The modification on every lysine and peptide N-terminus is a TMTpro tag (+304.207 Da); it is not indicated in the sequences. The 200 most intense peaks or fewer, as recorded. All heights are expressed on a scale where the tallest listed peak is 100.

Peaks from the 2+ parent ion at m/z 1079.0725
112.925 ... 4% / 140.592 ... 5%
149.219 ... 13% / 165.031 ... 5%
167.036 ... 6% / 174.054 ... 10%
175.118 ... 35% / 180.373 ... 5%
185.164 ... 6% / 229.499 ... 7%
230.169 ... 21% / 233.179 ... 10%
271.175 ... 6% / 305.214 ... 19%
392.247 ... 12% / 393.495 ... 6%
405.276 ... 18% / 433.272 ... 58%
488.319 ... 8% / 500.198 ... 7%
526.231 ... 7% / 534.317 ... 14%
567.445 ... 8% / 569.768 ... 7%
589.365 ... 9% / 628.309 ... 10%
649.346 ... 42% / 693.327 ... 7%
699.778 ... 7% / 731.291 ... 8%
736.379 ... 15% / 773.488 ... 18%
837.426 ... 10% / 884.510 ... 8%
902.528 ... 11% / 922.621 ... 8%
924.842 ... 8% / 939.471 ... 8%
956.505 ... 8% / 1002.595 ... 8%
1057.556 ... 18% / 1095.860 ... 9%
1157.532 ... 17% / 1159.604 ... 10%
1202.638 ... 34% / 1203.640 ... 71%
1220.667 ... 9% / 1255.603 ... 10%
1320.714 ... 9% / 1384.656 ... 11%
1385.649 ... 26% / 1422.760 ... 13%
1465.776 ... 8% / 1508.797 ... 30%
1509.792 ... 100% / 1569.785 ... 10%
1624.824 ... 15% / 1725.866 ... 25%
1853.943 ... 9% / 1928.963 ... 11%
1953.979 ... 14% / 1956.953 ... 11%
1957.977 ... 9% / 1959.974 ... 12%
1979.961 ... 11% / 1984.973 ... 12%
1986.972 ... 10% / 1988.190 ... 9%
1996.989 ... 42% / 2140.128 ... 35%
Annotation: {"433.27": "b1", "649.35": "b3", "175.12": "y1", "1202.64": "y10-NH3", "1508.80": "y13", "305.21": "whole tag", "405.28": "a1", "773.49": "y7", "736.38": "b4", "534.32": "b2", "1384.66": "b9", "902.53": "y8", "1255.60": "b8", "837.43": "b5", "589.37": "y5", "1320.71": "y11", "488.32": "y4", "884.51": "y8-H2O", "271.18": "y2-NH3"}
Candidate: QTDSTTW[+31.9898]VELATTVIR
Confidence: probable, 85%
Other contenders: nothing close
Molecular formula: C87[13C]7H154N22[15N]2O33 | Error: +0.9 ppm | Explained intensity: 33% | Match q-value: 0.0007 | Protein match: Titin (Ttn, A2ASS6) | Residues: 22989-23004 | Species: Mus musculus | Neutral mass: 2156.130 Da | Order not fixed by the main ion series: T6-V8, L10-A11, T13-I15

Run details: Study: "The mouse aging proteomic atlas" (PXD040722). Sample origin: Mus musculus. Experimental condition: strain: C57BL/6J; genotype: wild type; mixed in run: ages 6, 15, 24 and 30 months. Digested with trypsin. MS instrument: Orbitrap Fusion Lumos.